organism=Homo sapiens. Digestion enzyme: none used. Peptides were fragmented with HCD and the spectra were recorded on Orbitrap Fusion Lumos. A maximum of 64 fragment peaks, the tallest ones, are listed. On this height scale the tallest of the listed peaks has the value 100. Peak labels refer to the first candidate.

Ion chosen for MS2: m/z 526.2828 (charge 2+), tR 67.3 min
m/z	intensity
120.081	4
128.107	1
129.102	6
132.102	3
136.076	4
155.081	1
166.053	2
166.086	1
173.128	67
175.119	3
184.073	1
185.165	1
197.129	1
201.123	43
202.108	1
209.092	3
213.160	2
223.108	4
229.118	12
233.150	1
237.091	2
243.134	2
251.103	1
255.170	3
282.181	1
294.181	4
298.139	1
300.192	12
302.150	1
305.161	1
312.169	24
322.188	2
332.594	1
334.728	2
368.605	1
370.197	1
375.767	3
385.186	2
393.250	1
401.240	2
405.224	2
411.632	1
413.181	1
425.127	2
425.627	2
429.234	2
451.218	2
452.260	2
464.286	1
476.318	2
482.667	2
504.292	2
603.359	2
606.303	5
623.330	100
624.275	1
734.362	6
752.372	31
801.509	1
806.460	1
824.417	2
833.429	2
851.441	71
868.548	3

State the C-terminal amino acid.
R = arginine.

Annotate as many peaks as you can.
y5 (623.33) | y7 (851.44) | a2 (173.13) | b2 (201.12) | y6 (752.37) | y5²⁺ (312.17) | b3 (300.19) | VE internal (229.12) | y6-H2O (734.36) | y5-NH3 (606.30) | immonium F (120.08) | y1 (175.12) | y2 (322.19) | b4 (429.23) | IV internal (213.16) | y7-H2O (833.43) | a4 (401.24) | b3-H2O (282.18) | PG internal (155.08) | PGF internal (302.15) | y2-NH3 (305.16) | IV-CO internal (185.17)

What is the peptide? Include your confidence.
SIVEPGFFR
ID confidence: 99%

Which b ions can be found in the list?
b2, b3 and b4.

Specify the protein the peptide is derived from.
Retinol dehydrogenase 5 (RDH5, Q92781), residues 201 to 209.

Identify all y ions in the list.
y1, y2, y5, y6 and y7.

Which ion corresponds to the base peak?
The peak at m/z 623.330 is y5: the last 5 residues (PGFFR), charge 1+.